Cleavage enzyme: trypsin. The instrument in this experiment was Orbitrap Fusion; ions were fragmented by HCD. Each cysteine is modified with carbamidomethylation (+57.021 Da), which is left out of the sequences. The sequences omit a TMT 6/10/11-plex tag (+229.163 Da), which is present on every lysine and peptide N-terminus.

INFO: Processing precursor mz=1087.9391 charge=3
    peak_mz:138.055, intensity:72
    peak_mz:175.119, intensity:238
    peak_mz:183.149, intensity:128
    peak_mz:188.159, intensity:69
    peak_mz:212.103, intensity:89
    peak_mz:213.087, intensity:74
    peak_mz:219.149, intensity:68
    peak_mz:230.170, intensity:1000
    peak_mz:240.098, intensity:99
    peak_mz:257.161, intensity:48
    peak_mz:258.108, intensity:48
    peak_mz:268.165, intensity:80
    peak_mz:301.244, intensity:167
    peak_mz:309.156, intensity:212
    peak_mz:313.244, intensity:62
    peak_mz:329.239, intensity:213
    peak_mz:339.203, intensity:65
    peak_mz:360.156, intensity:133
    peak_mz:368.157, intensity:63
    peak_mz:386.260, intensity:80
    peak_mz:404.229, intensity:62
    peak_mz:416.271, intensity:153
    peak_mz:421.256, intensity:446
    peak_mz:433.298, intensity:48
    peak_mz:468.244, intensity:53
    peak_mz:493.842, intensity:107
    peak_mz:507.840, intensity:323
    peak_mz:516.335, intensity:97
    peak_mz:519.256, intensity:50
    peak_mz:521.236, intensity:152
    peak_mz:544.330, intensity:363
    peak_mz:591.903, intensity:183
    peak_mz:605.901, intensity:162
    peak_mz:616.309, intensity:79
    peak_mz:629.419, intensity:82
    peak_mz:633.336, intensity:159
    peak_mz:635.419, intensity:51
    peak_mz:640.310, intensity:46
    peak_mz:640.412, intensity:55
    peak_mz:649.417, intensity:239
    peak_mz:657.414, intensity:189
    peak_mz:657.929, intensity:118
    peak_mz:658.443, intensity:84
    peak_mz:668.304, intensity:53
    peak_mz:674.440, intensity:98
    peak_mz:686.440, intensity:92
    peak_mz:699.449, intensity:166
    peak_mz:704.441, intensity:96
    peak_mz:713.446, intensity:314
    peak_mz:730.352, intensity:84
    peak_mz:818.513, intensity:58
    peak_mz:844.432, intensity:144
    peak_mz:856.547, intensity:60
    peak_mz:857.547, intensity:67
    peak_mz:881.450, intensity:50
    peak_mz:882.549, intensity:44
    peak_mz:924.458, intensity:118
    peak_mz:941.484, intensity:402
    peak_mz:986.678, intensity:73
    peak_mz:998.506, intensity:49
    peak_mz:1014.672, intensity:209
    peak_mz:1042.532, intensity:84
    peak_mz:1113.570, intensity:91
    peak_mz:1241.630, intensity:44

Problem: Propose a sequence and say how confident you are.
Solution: VSQIKPVSQPIGAEQQATPPNPDFVR - 99%

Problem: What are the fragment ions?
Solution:
* 175.119 = y1
* 212.103 = int(PN)
* 213.087 = int(PD)
* 230.170 = tag ion
* 240.098 = int(EQ-18)
* 257.161 = y2-17
* 258.108 = int(EQ)
* 268.165 = int(PIG)
* 301.244 = a1
* 309.156 = int(PPN)
* 329.239 = b1
* 339.203 = int(QPI)
* 360.156 = int(PDF)
* 404.229 = y3-17
* 416.271 = b2
* 421.256 = y3
* 468.244 = int(PIGAE)
* 507.840 = b5^2
* 516.335 = a3
* 519.256 = y4-17
* 521.236 = int(PPNPD)
* 544.330 = b3
* 605.901 = b7^2
* 616.309 = y5-17
* 629.419 = a4
* 633.336 = y5
* 640.412 = b8-18^2
* 649.417 = b8^2
* 657.414 = b4
* 668.304 = int(PPNPDF)
* 686.440 = int(SQIK)
* 704.441 = b9-18^2
* 713.446 = b9^2
* 730.352 = y6-17
* 818.513 = b11^2
* 844.432 = y7
* 882.549 = b13^2
* 924.458 = y8-17
* 941.484 = y8
* 986.678 = a5
* 1014.672 = b5
* 1042.532 = y9
* 1113.570 = y10
* 1241.630 = y11

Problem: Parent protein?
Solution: Serine/threonine-protein kinase WNK3 (Wnk3, A0A1W2Q671), residues 643 to 668.

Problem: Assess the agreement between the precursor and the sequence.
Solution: theoretical_mz=1087.9380; error=+1.0 ppm.

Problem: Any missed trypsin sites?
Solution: None.